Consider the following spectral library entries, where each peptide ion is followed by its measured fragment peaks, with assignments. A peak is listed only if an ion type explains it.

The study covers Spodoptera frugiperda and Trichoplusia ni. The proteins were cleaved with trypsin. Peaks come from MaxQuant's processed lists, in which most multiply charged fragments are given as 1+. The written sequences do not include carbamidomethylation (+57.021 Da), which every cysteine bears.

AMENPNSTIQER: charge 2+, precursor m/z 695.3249
175.09(22%) <a2>
175.12(6%) <y1>
203.09(19%) <b2>
212.10(7%) <internal-NP>
244.09(4%) <internal-EN>
472.75(16%) <y8^2>
733.39(8%) <y6>
847.43(6%) <y7>
927.46(5%) <y8-17>
944.48(100%) <y8>
1058.54(15%) <y9>
Reliability: 99%

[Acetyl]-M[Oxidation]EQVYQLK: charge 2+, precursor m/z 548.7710
129.10(4%) <y1-18>
130.09(5%) <y1-17>
136.08(4%) <Y immonium>
147.11(12%) <y1>
162.06(9%) <a1>
190.05(100%) <b1>
240.10(14%) <internal-EQ-18>
242.15(1%) <internal-QL>
242.19(2%) <y2-18>
255.10(8%) <b2-64>
258.11(15%) <internal-EQ>
260.20(22%) <y2>
292.13(12%) <internal-YQ>
319.10(6%) <b2>
339.17(11%) <internal-EQV-18>
357.18(9%) <internal-EQV>
370.25(8%) <y3-18>
371.23(10%) <y3-17>
383.16(6%) <b3-64>
388.26(14%) <y3>
391.20(10%) <internal-QVY>
405.21(4%) <internal-YQL>
429.14(2%) <b3-18>
447.15(10%) <b3>
482.22(6%) <b4-64>
504.28(2%) <internal-VYQL>
519.26(3%) <internal-QVYQ>
520.24(3%) <internal-EQVY>
534.29(2%) <y4-17>
546.22(13%) <b4>
551.32(59%) <y4>
645.29(4%) <b5-64>
650.39(41%) <y5>
761.42(17%) <y6-17>
778.45(24%) <y6>
889.47(25%) <y7-18>
907.49(100%) <y7>
Reliability: 99%

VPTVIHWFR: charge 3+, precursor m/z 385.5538
159.09(3%) <W immonium>
171.11(15%) <internal-PT-28>
173.13(19%) <internal-TV-28>
175.12(15%) <y1>
181.10(16%) <internal-PT-18>
199.11(13%) <internal-PT>
201.12(12%) <internal-TV>
280.17(11%) <b3-18>
298.18(13%) <b3>
322.19(11%) <y2>
324.15(3%) <internal-HW>
429.24(5%) <y6^2>
479.77(8%) <y7^2>
508.27(59%) <y3>
528.30(3%) <y8^2>
645.33(100%) <y4>
758.41(73%) <y5>
857.47(16%) <y6>
958.53(31%) <y7>
1055.58(11%) <y8>
Reliability: 99%